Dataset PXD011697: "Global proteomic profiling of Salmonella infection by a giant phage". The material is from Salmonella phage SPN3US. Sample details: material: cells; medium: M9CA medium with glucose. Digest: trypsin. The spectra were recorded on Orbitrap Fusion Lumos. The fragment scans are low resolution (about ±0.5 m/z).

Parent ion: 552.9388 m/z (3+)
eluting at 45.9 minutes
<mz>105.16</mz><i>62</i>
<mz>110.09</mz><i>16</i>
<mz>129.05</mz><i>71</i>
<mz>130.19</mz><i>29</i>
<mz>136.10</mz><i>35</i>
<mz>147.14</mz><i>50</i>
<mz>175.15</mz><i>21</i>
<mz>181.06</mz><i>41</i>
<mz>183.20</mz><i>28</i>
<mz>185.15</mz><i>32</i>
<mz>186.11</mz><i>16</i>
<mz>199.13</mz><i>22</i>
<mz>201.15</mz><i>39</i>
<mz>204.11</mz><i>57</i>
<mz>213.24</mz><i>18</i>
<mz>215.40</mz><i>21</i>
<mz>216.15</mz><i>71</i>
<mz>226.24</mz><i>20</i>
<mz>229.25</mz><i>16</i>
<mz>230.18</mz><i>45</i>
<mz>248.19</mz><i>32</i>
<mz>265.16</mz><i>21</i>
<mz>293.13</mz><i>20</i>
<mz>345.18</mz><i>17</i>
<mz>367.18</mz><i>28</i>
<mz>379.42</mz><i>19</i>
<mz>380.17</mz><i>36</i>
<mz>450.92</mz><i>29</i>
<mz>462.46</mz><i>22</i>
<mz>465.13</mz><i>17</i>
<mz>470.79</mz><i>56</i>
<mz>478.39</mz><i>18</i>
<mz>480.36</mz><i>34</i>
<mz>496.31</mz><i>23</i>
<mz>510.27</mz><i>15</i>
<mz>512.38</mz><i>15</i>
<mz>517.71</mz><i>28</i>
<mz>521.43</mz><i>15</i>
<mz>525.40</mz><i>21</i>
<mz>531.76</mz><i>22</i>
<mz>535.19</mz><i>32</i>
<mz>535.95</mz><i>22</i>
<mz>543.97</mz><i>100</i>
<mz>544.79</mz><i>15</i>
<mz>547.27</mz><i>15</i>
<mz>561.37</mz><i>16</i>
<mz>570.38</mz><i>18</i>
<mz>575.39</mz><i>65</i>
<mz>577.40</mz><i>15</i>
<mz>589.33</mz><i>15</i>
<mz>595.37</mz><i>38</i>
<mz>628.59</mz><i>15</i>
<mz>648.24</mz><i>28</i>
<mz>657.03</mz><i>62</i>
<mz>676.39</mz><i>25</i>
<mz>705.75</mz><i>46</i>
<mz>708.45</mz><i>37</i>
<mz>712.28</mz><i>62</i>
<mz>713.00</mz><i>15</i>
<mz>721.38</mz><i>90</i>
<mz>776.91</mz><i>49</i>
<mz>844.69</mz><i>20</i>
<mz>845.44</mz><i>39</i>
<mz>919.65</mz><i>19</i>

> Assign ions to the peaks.
- y1 +K, 147.14
- y2 +T, 248.19
- y4 +TL, 462.46
- y5 +V, 561.37
- y6 +D, 676.39
- y8 +DK, 919.65
- y10^2+ +TE, 575.39
- y11^2+ +Y, 657.03
- y12^2+ +E, 721.38
- b2 +SQ, 216.15
- b3 +E, 345.18
- b12^2+, 705.75
- y1-H2O, 129.05
- b2-NH3, 199.13
- b10-H2O^2+, 589.33
- precursor-H2O^3+, 547.27
- imm(Y), 136.10

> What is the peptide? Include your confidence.
SQEYTEDKDVTLTK, firm, 99%

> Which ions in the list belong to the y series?
y1, y2, y4, y5, y6, y8, y10, y11 and y12.

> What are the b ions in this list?
b2, b3 and b12.

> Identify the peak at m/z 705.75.
Ion: b12^2+. m/z: 705.75. Corresponds to the first 12 residues (SQEYTEDKDVTL), charge 2+.